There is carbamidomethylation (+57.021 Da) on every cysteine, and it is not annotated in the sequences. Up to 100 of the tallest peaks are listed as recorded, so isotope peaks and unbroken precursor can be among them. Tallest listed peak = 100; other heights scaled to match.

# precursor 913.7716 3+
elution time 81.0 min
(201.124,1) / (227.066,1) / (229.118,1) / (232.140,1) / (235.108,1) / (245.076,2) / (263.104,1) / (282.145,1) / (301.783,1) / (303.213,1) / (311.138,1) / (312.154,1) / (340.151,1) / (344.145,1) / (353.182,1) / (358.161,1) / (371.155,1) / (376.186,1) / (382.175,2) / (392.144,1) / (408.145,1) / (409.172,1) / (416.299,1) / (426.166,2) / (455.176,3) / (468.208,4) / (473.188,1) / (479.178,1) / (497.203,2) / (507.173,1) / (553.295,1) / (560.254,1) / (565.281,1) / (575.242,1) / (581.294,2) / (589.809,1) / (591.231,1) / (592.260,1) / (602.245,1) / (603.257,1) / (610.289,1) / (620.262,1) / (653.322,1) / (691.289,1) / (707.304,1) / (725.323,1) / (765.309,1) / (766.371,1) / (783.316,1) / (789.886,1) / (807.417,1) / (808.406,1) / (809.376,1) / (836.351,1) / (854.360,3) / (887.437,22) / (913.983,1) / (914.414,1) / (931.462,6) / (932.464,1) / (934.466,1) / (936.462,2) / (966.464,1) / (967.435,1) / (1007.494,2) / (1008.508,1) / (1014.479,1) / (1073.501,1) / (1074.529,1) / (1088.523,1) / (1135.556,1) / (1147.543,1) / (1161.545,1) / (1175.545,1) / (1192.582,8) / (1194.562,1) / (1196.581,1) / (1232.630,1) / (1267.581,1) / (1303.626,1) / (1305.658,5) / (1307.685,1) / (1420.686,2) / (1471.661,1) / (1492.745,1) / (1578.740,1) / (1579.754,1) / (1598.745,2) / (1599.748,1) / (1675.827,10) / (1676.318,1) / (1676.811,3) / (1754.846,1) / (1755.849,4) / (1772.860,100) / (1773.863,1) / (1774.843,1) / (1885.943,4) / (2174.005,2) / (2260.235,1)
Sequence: EDLDFYAIPPSADIGQAEMMEIKR
Probability correct: 99%
Formula: C120H187N29O40S2
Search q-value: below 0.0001
Protein's organism: Sordaria macrospora
Measured neutral mass: 2738.293 Da
Assigned peaks: 303.213: y2+ | 416.299: y3+ | 807.417: y6+ | 936.462: y7+ | 1007.494: y8+ | 1135.556: y9+ | 1192.582: y10+ | 1305.658: y11+ | 1420.686: y12+ | 1578.740: y14+ | 789.886: y14++ | 1675.827: y15+ | 1772.860: y16+ | 1885.943: y17+ | 245.076: b2+ | 358.161: b3+ | 473.188: b4+ | 620.262: b5+ | 783.316: b6+ | 854.360: b7+ | 967.435: b8+ | 1161.545: b10+ | 1175.545: y10-NH3+ | 1754.846: y16-H2O+ | 1755.849: y16-NH3+ | 934.466: y17-H2O++ | 227.066: b2-H2O+ | 340.151: b3-H2O+ | 455.176: b4-H2O+ | 602.245: b5-H2O+ | 765.309: b6-H2O+ | 836.351: b7-H2O+ | 592.260: a5+ | 201.124: int(DL-CO) | 229.118: int(DL) | 235.108: int(YA) | 263.104: int(DF) | 282.145: int(PPS) | 311.138: int(FY) | 344.145: int(DLD) | 353.182: int(PPSA) | 371.155: int(PSAD) | 376.186: int(LDF) | 382.175: int(FYA) | 426.166: int(DFY) | 468.208: int(PPSAD) | 497.203: int(DFYA) | 581.294: int(PPSADI) | 1579.754: y14+ 13C | 1773.863: y16+ 13C

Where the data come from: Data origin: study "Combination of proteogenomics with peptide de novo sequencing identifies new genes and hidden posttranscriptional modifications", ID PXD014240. The origin of the sample is Sordaria macrospora. Sample details: strain: R19027 (wild type); genotype: wild type; genome: PRJNA391581; material: mycelium; time: 7 days; medium: BMM liquid medium; method: trypsin digestion, pH 8. The peptides come from proteins digested with trypsin.